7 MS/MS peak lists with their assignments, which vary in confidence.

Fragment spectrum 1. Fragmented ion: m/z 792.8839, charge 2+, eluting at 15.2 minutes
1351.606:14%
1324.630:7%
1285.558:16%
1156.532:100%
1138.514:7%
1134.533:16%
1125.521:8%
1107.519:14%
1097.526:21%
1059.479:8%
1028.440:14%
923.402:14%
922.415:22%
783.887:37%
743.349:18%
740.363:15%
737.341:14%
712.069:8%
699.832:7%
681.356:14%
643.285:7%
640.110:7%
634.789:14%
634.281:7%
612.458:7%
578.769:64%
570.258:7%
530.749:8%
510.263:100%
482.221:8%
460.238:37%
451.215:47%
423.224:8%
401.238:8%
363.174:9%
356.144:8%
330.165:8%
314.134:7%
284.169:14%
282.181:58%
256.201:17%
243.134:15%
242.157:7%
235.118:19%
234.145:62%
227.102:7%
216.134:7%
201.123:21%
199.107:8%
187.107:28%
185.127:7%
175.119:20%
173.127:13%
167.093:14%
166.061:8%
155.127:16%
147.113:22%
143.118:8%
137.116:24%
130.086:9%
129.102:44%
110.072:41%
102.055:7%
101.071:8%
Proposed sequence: VSLEPHQGPGTPESK and a sodium ion in place of a proton (+21.982 Da), position not fixed by the fragments
Match confidence: probable
Source protein: Nuclear mitotic apparatus protein 1 (NUMA1, Q14980)
Peak labels:
1351.606:14% = b13
1324.630:7% = none
1285.558:16% = none
1156.532:100% = y11
1138.514:7% = y11-H2O
1134.533:16% = none
1125.521:8% = none
1107.519:14% = none
1097.526:21% = none
1059.479:8% = y10
1028.440:14% = none
923.402:14% = none
922.415:22% = y9
783.887:37% = prec-H2O^2
743.349:18% = y14^2
740.363:15% = none
737.341:14% = y7
712.069:8% = none
699.832:7% = y13^2
681.356:14% = none
643.285:7% = y12^2
640.110:7% = none
634.789:14% = none
634.281:7% = y12-H2O^2
612.458:7% = none
578.769:64% = y11^2
570.258:7% = y11-NH3^2
530.749:8% = none
510.263:100% = none
482.221:8% = y4
460.238:37% = none
451.215:47% = none
423.224:8% = none
401.238:8% = none
363.174:9% = internal PHQ
356.144:8% = none
330.165:8% = internal SLE
314.134:7% = none
284.169:14% = none
282.181:58% = b3-H2O
256.201:17% = none
243.134:15% = internal LE
242.157:7% = none
235.118:19% = internal PH
234.145:62% = y2
227.102:7% = internal EP
216.134:7% = y2-H2O
201.123:21% = internal SL
199.107:8% = internal TP
187.107:28% = b2
185.127:7% = none
175.119:20% = none
173.127:13% = internal SL-CO
167.093:14% = none
166.061:8% = none
155.127:16% = none
147.113:22% = y1
143.118:8% = none
137.116:24% = none
130.086:9% = y1-NH3
129.102:44% = y1-H2O
110.072:41% = imm H
102.055:7% = imm E
101.071:8% = imm Q

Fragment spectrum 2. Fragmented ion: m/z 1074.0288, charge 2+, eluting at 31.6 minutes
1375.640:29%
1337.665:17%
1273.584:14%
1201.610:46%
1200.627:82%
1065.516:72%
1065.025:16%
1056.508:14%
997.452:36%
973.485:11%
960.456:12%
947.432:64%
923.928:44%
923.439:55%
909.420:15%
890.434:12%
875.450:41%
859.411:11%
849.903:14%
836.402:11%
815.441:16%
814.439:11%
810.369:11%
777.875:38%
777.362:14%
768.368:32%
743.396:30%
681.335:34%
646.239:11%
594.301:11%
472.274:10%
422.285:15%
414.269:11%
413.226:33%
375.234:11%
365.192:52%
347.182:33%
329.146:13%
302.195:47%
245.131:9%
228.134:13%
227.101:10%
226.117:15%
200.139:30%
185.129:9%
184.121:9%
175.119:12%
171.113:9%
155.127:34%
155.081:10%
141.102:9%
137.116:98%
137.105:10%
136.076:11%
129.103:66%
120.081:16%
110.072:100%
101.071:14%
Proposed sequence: NLHC[Carbamidomethyl]ALR[Label:13C(6)15N(4)]PLDHESYEFK[Label:13C(6)15N(2)]
Match confidence: confident
Mods: carbamidomethylation on C4, a heavy SILAC label on R7 and a heavy SILAC label on K17
Precursor error: +2.1 ppm
Explained intensity: 61%
Source protein: Poly [ADP-ribose] polymerase 2 (PARP2, Q9UGN5)
Peak labels:
1375.640:29% = none
1337.665:17% = b11
1273.584:14% = none
1201.610:46% = none
1200.627:82% = b10
1065.516:72% = prec-NH3^2
1065.025:16% = prec-H2O^2
1056.508:14% = none
997.452:36% = none
973.485:11% = none
960.456:12% = y15^2
947.432:64% = y7
923.928:44% = none
923.439:55% = b15^2
909.420:15% = none
890.434:12% = none
875.450:41% = b7
859.411:11% = none
849.903:14% = b14-H2O^2
836.402:11% = none
815.441:16% = none
814.439:11% = none
810.369:11% = y6
777.875:38% = none
777.362:14% = none
768.368:32% = b13-H2O^2
743.396:30% = none
681.335:34% = y5
646.239:11% = none
594.301:11% = y4
472.274:10% = none
422.285:15% = none
414.269:11% = none
413.226:33% = y3-H2O
375.234:11% = none
365.192:52% = b3
347.182:33% = b3-H2O
329.146:13% = none
302.195:47% = y2
245.131:9% = none
228.134:13% = b2
227.101:10% = none
226.117:15% = none
200.139:30% = a2
185.129:9% = internal AL
184.121:9% = none
175.119:12% = none
171.113:9% = none
155.127:34% = y1
155.081:10% = none
141.102:9% = none
137.116:98% = y1-H2O
137.105:10% = none
136.076:11% = imm Y
129.103:66% = none
120.081:16% = imm F
110.072:100% = imm H
101.071:14% = none

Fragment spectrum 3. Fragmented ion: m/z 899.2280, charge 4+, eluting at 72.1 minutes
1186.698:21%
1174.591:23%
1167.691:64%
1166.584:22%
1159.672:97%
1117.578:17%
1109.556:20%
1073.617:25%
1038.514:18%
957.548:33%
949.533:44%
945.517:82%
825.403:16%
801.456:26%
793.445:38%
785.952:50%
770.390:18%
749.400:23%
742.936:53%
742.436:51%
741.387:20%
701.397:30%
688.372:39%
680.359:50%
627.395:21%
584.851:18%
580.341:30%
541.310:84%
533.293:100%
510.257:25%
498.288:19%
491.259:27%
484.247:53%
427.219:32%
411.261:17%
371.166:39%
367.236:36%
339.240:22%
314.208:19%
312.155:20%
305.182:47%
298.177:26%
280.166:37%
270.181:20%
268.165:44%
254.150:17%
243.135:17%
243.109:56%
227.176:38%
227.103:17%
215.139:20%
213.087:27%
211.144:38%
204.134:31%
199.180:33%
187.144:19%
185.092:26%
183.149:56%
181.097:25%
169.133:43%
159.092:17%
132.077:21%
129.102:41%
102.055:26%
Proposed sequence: NQQLK[Label:13C(6)15N(2)]EPEAAGPVGTEPTVETLEPLGVLFPSTTK[Label:13C(6)15N(2)]
Match confidence: probable
Mods: a heavy SILAC label on K5 and a heavy SILAC label on K34
Precursor error: -0.5 ppm
Explained intensity: 32%
Source protein: DNA-directed RNA polymerase I subunit RPA34 (POLR1G, O15446)
Peak labels:
1186.698:21% = none
1174.591:23% = b11
1167.691:64% = y11
1166.584:22% = none
1159.672:97% = none
1117.578:17% = b10
1109.556:20% = none
1073.617:25% = none
1038.514:18% = none
957.548:33% = y9
949.533:44% = none
945.517:82% = none
825.403:16% = none
801.456:26% = y7
793.445:38% = none
785.952:50% = none
770.390:18% = none
749.400:23% = b6
742.936:53% = none
742.436:51% = none
741.387:20% = none
701.397:30% = none
688.372:39% = y6
680.359:50% = none
627.395:21% = none
584.851:18% = none
580.341:30% = none
541.310:84% = y5
533.293:100% = none
510.257:25% = none
498.288:19% = none
491.259:27% = none
484.247:53% = b4
427.219:32% = internal EPTV
411.261:17% = none
371.166:39% = b3
367.236:36% = internal PLGV
339.240:22% = none
314.208:19% = none
312.155:20% = none
305.182:47% = none
298.177:26% = internal PTV
280.166:37% = internal PTV-H2O
270.181:20% = internal LGV
268.165:44% = internal PLG
254.150:17% = internal GPV
243.135:17% = none
243.109:56% = b2
227.176:38% = none
227.103:17% = none
215.139:20% = none
213.087:27% = none
211.144:38% = none
204.134:31% = none
199.180:33% = none
187.144:19% = none
185.092:26% = none
183.149:56% = none
181.097:25% = none
169.133:43% = none
159.092:17% = none
132.077:21% = none
129.102:41% = none
102.055:26% = imm E

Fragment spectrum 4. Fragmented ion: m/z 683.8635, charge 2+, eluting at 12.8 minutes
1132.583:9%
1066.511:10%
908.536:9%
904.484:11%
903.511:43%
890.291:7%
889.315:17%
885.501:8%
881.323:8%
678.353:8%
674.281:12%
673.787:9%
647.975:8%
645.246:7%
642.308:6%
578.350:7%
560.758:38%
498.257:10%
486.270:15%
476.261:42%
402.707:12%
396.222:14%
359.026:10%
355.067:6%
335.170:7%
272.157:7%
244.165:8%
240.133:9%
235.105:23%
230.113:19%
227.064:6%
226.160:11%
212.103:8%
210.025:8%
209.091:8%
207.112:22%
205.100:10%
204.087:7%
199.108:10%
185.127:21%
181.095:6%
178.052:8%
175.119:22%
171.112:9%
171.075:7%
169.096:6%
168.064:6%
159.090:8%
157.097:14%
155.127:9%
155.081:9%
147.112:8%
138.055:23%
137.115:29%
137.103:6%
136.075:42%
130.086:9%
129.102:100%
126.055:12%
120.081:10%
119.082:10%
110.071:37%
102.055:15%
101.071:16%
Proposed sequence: YATQPLDK[Label:13C(6)15N(2)]TDAK[Label:13C(6)15N(2)]
Match confidence: possible
Peak labels:
1132.583:9% = none
1066.511:10% = none
908.536:9% = none
904.484:11% = none
903.511:43% = y8
890.291:7% = none
889.315:17% = none
885.501:8% = y8-H2O
881.323:8% = none
678.353:8% = none
674.281:12% = none
673.787:9% = none
647.975:8% = none
645.246:7% = none
642.308:6% = none
578.350:7% = y5
560.758:38% = none
498.257:10% = none
486.270:15% = none
476.261:42% = none
402.707:12% = none
396.222:14% = none
359.026:10% = none
355.067:6% = none
335.170:7% = none
272.157:7% = none
244.165:8% = none
240.133:9% = none
235.105:23% = b2
230.113:19% = none
227.064:6% = none
226.160:11% = y2
212.103:8% = none
210.025:8% = none
209.091:8% = none
207.112:22% = a2
205.100:10% = none
204.087:7% = none
199.108:10% = none
185.127:21% = none
181.095:6% = none
178.052:8% = none
175.119:22% = none
171.112:9% = none
171.075:7% = none
169.096:6% = none
168.064:6% = none
159.090:8% = none
157.097:14% = none
155.127:9% = y1
155.081:9% = none
147.112:8% = none
138.055:23% = none
137.115:29% = y1-H2O
137.103:6% = none
136.075:42% = imm Y
130.086:9% = none
129.102:100% = none
126.055:12% = none
120.081:10% = none
119.082:10% = none
110.071:37% = none
102.055:15% = none
101.071:16% = imm Q

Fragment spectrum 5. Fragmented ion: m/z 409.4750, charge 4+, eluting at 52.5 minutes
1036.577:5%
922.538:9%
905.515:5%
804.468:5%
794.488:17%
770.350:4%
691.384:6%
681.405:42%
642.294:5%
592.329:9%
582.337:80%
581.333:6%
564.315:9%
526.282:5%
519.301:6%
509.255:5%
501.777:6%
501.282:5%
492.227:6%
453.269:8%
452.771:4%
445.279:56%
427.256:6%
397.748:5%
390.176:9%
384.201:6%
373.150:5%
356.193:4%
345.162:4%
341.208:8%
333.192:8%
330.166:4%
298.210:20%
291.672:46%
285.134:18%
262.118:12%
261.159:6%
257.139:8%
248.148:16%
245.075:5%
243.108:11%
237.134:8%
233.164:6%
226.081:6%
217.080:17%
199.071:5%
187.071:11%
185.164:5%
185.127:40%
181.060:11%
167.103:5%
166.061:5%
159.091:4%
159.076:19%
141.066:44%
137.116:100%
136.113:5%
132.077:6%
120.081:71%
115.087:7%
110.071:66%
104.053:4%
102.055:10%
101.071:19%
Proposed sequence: ADEK[Label:13C(6)15N(2)]FNQLVHFLR[Label:13C(6)15N(4)]
Match confidence: confident
Mods: a heavy SILAC label on K4 and a heavy SILAC label on R13
Precursor error: +0.8 ppm
Explained intensity: 65%
Source protein: ATP-dependent RNA helicase DDX55 (DDX55, Q8NHQ9)
Peak labels:
1036.577:5% = none
922.538:9% = none
905.515:5% = y7-NH3
804.468:5% = none
794.488:17% = y6
770.350:4% = none
691.384:6% = none
681.405:42% = y5
642.294:5% = none
592.329:9% = y9^2
582.337:80% = y4
581.333:6% = none
564.315:9% = none
526.282:5% = internal K[Label:13C(6)15N(2)]FNQ
519.301:6% = none
509.255:5% = none
501.777:6% = none
501.282:5% = none
492.227:6% = none
453.269:8% = none
452.771:4% = none
445.279:56% = y3
427.256:6% = none
397.748:5% = y6^2
390.176:9% = internal FNQ
384.201:6% = internal VHF
373.150:5% = none
356.193:4% = internal NQL
345.162:4% = none
341.208:8% = y5^2
333.192:8% = none
330.166:4% = none
298.210:20% = y2
291.672:46% = y4^2
285.134:18% = internal HF
262.118:12% = internal FN
261.159:6% = internal FL
257.139:8% = internal HF-CO
248.148:16% = none
245.075:5% = internal DE
243.108:11% = internal NQ
237.134:8% = internal VH
233.164:6% = internal FL-CO
226.081:6% = none
217.080:17% = internal DE-CO
199.071:5% = none
187.071:11% = b2
185.164:5% = none
185.127:40% = y1
181.060:11% = none
167.103:5% = none
166.061:5% = none
159.091:4% = none
159.076:19% = a2
141.066:44% = none
137.116:100% = none
136.113:5% = none
132.077:6% = none
120.081:71% = imm F
115.087:7% = none
110.071:66% = imm H
104.053:4% = none
102.055:10% = imm E
101.071:19% = imm Q

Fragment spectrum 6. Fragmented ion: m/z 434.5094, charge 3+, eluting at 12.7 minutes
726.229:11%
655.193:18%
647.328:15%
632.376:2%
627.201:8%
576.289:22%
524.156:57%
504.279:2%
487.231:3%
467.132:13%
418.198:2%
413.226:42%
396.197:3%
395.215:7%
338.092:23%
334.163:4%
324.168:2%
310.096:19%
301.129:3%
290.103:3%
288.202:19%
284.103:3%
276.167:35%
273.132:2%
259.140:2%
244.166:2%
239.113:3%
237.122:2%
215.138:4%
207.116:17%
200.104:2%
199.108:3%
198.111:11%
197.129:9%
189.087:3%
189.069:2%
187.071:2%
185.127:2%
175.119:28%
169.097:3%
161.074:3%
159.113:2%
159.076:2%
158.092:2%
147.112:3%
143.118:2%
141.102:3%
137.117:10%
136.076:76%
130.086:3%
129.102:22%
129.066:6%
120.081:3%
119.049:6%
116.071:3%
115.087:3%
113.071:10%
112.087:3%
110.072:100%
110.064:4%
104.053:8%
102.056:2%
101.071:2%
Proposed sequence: C[Pyro-carbamidomethyl]GHEGMAYHTR
Match confidence: likely
Peak labels:
726.229:11% = b7
655.193:18% = b6
647.328:15% = y5
632.376:2% = none
627.201:8% = a6
576.289:22% = y4
524.156:57% = b5
504.279:2% = none
487.231:3% = none
467.132:13% = b4
418.198:2% = y7^2
413.226:42% = y3
396.197:3% = y3-NH3
395.215:7% = y3-H2O
338.092:23% = b3
334.163:4% = none
324.168:2% = y5^2
310.096:19% = a3
301.129:3% = internal YH
290.103:3% = none
288.202:19% = none
284.103:3% = none
276.167:35% = y2
273.132:2% = internal YH-CO
259.140:2% = y2-NH3
244.166:2% = none
239.113:3% = internal HT
237.122:2% = none
215.138:4% = none
207.116:17% = y3^2
200.104:2% = none
199.108:3% = none
198.111:11% = y3-H2O^2
197.129:9% = none
189.087:3% = none
189.069:2% = internal GM
187.071:2% = internal EG
185.127:2% = none
175.119:28% = y1
169.097:3% = none
161.074:3% = internal GM-CO
159.113:2% = none
159.076:2% = internal EG-CO
158.092:2% = y1-NH3
147.112:3% = none
143.118:2% = none
141.102:3% = none
137.117:10% = none
136.076:76% = imm Y
130.086:3% = none
129.102:22% = none
129.066:6% = none
120.081:3% = none
119.049:6% = none
116.071:3% = none
115.087:3% = none
113.071:10% = none
112.087:3% = imm R-NH3
110.072:100% = imm H
110.064:4% = none
104.053:8% = imm M
102.056:2% = imm E
101.071:2% = none

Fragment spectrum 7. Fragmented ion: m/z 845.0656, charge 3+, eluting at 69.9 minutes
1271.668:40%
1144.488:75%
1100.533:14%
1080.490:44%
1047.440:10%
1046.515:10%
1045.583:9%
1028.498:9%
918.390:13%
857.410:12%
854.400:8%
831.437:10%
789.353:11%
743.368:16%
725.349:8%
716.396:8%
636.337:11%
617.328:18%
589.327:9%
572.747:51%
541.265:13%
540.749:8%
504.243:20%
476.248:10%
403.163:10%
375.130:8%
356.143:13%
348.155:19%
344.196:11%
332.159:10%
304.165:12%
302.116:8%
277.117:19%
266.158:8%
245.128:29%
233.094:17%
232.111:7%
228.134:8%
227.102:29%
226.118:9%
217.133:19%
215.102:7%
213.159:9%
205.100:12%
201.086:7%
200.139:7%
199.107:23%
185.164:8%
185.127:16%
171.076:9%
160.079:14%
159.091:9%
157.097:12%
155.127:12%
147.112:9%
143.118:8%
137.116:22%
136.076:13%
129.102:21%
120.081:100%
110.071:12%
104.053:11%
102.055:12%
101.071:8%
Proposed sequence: GVFEAIVDQSPFVPEETM[Oxidation]EEQK[Label:13C(6)15N(2)]
Match confidence: confident
Mods: oxidation on M18 and a heavy SILAC label on K22
Precursor error: -2.8 ppm
Explained intensity: 72%
Source protein: Ribosomal RNA processing protein 1 homolog B (RRP1B, Q14684)
Peak labels:
1271.668:40% = none
1144.488:75% = y9
1100.533:14% = none
1080.490:44% = y9-CH4SO
1047.440:10% = y8
1046.515:10% = b10
1045.583:9% = none
1028.498:9% = b10-H2O
918.390:13% = y7
857.410:12% = none
854.400:8% = y7-CH4SO
831.437:10% = none
789.353:11% = y6
743.368:16% = none
725.349:8% = none
716.396:8% = b7
636.337:11% = none
617.328:18% = b6
589.327:9% = none
572.747:51% = y9^2
541.265:13% = y4
540.749:8% = y9-CH4SO^2
504.243:20% = b5
476.248:10% = a5
403.163:10% = none
375.130:8% = none
356.143:13% = internal PEE
348.155:19% = internal FEA
344.196:11% = internal PFV
332.159:10% = internal SPF
304.165:12% = b3
302.116:8% = none
277.117:19% = internal FE
266.158:8% = y2-NH3
245.128:29% = internal PF
233.094:17% = none
232.111:7% = none
228.134:8% = none
227.102:29% = internal PE
226.118:9% = none
217.133:19% = internal PF-CO
215.102:7% = internal VD
213.159:9% = internal IV
205.100:12% = none
201.086:7% = internal EA
200.139:7% = none
199.107:23% = internal PE-CO
185.164:8% = internal IV-CO
185.127:16% = internal AI
171.076:9% = none
160.079:14% = none
159.091:9% = none
157.097:12% = b2
155.127:12% = y1
147.112:9% = none
143.118:8% = none
137.116:22% = y1-H2O
136.076:13% = none
129.102:21% = a2
120.081:100% = imm F
110.071:12% = none
104.053:11% = imm M
102.055:12% = imm E
101.071:8% = imm Q

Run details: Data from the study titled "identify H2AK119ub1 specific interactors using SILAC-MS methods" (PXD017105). organism=Homo sapiens. The study seeks nuclear proteins that bind specifically to nucleosomes carrying H2A lysine 119 monoubiquitination. Immobilised unmodified H2A or H2AK119ub1 mononucleosomes were incubated with SILAC light or heavy 293T nuclear extracts, and the pull-downs were combined and analysed in forward and label-swapped reverse experiments, each in duplicate. Conditions of this sample: strain: HEK293T; material: nuclear extract pull-down; extract: mononucleosome pull-down, in-gel digest; bait: H2AK119ub1 mononucleosome and unmodified H2A mononucleosome mixed. enzyme=trypsin. Acquisition: HCD on Q Exactive.